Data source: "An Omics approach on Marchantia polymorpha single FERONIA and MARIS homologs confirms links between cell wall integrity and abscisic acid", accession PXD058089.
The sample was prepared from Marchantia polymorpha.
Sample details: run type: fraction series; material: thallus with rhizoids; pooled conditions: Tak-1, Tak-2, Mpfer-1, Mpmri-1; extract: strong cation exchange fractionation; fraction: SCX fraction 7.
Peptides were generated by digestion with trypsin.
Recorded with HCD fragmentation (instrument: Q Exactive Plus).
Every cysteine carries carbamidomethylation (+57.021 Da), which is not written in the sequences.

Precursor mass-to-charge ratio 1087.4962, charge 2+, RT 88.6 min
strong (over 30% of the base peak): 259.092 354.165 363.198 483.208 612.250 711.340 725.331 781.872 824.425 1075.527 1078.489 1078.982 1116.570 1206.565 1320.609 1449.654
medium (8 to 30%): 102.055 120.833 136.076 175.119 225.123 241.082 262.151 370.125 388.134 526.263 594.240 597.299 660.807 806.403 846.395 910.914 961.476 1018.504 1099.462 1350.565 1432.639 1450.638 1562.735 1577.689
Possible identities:
* [-17.0265]-QLEEEIENMGGHLNAYTSR, confident
PTMs: cyclisation to pyroglutamate on the N-terminus
Calculated mass: 2172.9746 Da
Share of listed intensity explained: 92%
Backbone bonds with an ion: 17 of 18
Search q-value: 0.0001
Neutral mass: 2172.978 Da
Peak assignments:
* 175.119 = y1
* 262.151 = y2
* 363.198 = y3
* 526.263 = y4
* 597.299 = y5
* 711.340 = y6
* 824.425 = y7
* 961.476 = y8
* 1018.504 = y9
* 1075.527 = y10
* 1206.565 = y11
* 1320.609 = y12
* 660.807 = y12^2+
* 1449.654 = y13
* 1562.735 = y14
* 781.872 = y14^2+
* 846.395 = y15^2+
* 910.914 = y16^2+
* 225.123 = b2
* 354.165 = b3
* 483.208 = b4
* 612.250 = b5
* 725.331 = b6
* 1099.462 = b9
* 1350.565 = b12
* 1577.689 = b14
* 594.240 = b5-H2O
* 1078.489 = prec-H2O^2+
* 1078.982 = prec-NH3^2+
* 241.082 = int(EE-H2O)
* 259.092 = int(EE)
* 370.125 = int(EEE-H2O)
* 388.134 = int(EEE)
* 102.055 = Imm-E
* 136.076 = Imm-Y